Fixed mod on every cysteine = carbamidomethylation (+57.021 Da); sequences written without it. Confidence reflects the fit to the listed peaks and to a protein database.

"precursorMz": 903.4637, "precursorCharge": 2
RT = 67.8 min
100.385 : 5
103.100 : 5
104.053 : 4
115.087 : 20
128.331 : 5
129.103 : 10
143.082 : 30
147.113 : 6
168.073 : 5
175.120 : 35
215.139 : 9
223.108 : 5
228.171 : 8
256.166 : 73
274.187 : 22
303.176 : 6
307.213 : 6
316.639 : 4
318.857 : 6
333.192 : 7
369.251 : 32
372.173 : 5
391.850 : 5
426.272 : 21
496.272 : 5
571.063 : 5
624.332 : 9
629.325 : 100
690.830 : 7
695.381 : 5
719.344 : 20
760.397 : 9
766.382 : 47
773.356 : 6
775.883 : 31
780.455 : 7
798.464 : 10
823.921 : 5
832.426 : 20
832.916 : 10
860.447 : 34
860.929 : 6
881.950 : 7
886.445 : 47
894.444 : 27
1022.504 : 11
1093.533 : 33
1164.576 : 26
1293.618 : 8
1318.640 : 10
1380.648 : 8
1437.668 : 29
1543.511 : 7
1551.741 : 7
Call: [+43.0058]-VILGSEAAQQHPEEVR, good
Formula: C76H124N24O27 | Calculated mass: 1804.9068 Da | Mass error: +3.4 ppm | Intensity explained: 70% | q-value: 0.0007 | Species: Homo sapiens | Residues whose order the peaks leave open: P12-E14
Ion assignments: 115.087: a1; 143.082: b1; 175.120: y1; 228.171: a2; 256.166: b2; 274.187: y2; 369.251: b3; 426.272: b4; 624.332: b6-H2O; 629.325: y5; 690.830: y12^2; 695.381: b7-H2O; 719.344: y13^2; 766.382: y6; 775.883: y14^2; 832.426: y15^2; 894.444: y7; 1022.504: y8; 1093.533: y9; 1164.576: y10; 1293.618: y11; 1380.648: y12; 1437.668: y13

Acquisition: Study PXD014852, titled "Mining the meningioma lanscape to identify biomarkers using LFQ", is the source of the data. The origin of the sample is Homo sapiens. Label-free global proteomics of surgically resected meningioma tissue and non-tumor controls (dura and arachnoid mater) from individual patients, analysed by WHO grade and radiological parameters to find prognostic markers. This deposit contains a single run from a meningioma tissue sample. Experimental condition: material: brain tumor tissue; clinical group: meningioma. Digestion: trypsin. How were the spectra acquired? On Q Exactive, using HCD.